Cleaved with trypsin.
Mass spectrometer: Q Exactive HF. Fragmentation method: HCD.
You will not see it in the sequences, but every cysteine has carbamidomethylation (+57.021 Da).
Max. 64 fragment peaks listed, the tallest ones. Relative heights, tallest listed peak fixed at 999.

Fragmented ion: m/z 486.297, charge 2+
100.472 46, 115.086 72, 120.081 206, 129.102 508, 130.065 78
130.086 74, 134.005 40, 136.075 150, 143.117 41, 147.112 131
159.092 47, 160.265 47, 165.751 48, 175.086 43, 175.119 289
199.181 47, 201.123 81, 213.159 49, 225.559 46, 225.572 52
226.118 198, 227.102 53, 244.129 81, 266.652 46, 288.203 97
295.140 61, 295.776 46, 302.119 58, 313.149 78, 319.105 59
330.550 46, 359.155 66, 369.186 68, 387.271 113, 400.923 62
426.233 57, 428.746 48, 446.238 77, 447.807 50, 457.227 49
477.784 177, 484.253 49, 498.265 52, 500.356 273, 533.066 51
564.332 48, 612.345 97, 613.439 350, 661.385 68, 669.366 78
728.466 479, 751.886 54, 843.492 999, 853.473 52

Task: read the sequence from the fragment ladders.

Charge 2+ and m/z 486.297 put the neutral mass of the precursor at 970.579 Da.

We read the y series from the C-terminus, starting from water plus a proton (19.018):
y1 175.119: +156.101 = R
y2 288.203: +113.084 = L/I
y3 387.271: +99.068 = V
y4 500.356: +113.085 = L/I
y5 613.439: +113.083 = L/I
y6 728.466: +115.027 = D
y7 843.492: +115.026 = D
The gap from the last y ion to the whole peptide (MH+) is 128.09, which corresponds to K

The b ladder begins at 1.007 (a proton) and is read from the N-terminus:
b2 244.129: +243.122 = a gap that fits D + K, or R + S (order open)
b3 359.155: +115.026 = D

The peptide comes out as KDDLLVIR, calculated mass 970.581 Da. Note that the steps do not separate L from I.

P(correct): 99%
Fragment assignments: 175.12 = y1, 213.16 = int(LV), 226.12 = b2-H2O, 227.10 = b2-NH3, 244.13 = b2, 288.20 = y2, 359.16 = b3, 387.27 = y3, 457.23 = int(DDLL), 477.78 = precursor-NH3^2, 500.36 = y4, 613.44 = y5, 728.47 = y6, 843.49 = y7